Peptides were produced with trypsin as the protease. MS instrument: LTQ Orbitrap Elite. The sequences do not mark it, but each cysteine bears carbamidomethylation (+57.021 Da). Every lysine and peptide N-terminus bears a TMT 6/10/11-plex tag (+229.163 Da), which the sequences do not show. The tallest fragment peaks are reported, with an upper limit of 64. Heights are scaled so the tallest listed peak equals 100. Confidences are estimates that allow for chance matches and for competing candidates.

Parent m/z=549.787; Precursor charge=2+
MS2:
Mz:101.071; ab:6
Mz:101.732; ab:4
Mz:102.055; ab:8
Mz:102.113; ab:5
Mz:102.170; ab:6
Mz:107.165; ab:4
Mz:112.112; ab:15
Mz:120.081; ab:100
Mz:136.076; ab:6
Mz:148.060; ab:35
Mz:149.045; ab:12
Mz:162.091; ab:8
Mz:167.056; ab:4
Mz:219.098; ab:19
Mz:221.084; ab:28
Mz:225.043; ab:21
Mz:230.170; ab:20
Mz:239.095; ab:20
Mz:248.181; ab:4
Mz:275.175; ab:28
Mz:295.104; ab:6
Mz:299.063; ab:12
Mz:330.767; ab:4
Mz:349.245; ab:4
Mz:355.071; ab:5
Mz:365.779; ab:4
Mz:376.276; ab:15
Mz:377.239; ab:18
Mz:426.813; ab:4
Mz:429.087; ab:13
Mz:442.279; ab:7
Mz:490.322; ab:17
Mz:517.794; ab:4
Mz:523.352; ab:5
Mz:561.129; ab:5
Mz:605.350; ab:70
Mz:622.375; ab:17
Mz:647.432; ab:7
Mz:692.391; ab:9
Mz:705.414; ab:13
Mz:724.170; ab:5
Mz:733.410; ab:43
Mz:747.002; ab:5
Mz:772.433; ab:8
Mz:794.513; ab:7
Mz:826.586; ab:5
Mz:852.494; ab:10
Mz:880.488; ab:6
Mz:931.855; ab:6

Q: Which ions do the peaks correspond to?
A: 120.081 immonium F, 605.350 b3, 733.410 b4, 148.060 y1, 230.170 cleaved tag, 219.098 y2, 377.239 b1, 490.322 b2, 705.414 a4, 102.055 immonium E, 101.071 immonium Q, 349.245 a1

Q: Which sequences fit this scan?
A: FLDQFAE (confidence 99%)

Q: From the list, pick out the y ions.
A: y1 and y2.

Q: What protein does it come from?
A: Esterase OVCA2 (Ovca2, A6HGP6), residues 221 to 227.

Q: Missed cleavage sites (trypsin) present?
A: Zero.

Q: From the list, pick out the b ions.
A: b1, b2, b3 and b4.